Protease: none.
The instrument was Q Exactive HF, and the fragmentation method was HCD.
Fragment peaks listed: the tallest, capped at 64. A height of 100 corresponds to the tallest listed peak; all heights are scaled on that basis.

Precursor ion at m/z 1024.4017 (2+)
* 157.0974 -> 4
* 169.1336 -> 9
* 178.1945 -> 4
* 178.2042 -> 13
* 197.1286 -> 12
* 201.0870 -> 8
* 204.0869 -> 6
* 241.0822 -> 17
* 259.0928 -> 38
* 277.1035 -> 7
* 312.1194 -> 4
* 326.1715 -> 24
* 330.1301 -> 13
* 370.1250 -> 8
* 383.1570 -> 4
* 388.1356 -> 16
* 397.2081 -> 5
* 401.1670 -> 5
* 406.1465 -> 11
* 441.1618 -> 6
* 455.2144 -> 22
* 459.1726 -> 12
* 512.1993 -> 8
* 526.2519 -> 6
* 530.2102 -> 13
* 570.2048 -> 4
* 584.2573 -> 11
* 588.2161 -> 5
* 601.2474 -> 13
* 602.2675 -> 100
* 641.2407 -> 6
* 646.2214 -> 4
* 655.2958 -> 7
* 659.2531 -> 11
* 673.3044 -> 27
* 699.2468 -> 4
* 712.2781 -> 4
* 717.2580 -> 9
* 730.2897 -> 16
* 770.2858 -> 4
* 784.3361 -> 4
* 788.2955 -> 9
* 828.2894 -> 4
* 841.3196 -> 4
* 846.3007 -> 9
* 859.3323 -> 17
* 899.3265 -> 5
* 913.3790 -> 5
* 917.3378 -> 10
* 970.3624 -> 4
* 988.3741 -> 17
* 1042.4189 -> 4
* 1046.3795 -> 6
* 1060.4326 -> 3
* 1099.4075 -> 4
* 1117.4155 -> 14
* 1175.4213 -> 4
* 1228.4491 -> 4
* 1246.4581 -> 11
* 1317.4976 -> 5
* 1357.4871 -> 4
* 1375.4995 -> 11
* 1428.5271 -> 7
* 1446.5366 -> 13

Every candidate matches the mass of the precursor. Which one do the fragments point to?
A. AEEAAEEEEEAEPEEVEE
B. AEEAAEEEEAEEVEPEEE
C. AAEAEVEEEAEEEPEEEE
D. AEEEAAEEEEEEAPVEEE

D, i.e. AEEEAAEEEEEEAPVEEE.

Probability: 99%
Peak labels: 277.1035: y(2), 406.1465: y(3), 602.2675: y(5), 673.3044: y(6), 1060.4326: y(9), 201.0870: b(2), 330.1301: b(3), 459.1726: b(4), 530.2102: b(5), 601.2474: b(6), 730.2897: b(7), 859.3323: b(8), 988.3741: b(9), 1117.4155: b(10), 1246.4581: b(11), 1375.4995: b(12), 1446.5366: b(13), 259.0928: y(2)-H2O, 388.1356: y(3)-H2O, 584.2573: y(5)-H2O, 655.2958: y(6)-H2O, 784.3361: y(7)-H2O, 913.3790: y(8)-H2O, 1042.4189: y(9)-H2O, 312.1194: b(3)-H2O, 441.1618: b(4)-H2O, 512.1993: b(5)-H2O, 712.2781: b(7)-H2O, 841.3196: b(8)-H2O, 970.3624: b(9)-H2O, 1099.4075: b(10)-H2O, 1228.4491: b(11)-H2O, 1357.4871: b(12)-H2O, 1428.5271: b(13)-H2O, 169.1336: internal PV-CO, 197.1286: internal PV, 326.1715: internal PVE, 397.2081: internal EAPV, 401.1670: internal EEAA, 455.2144: internal PVEE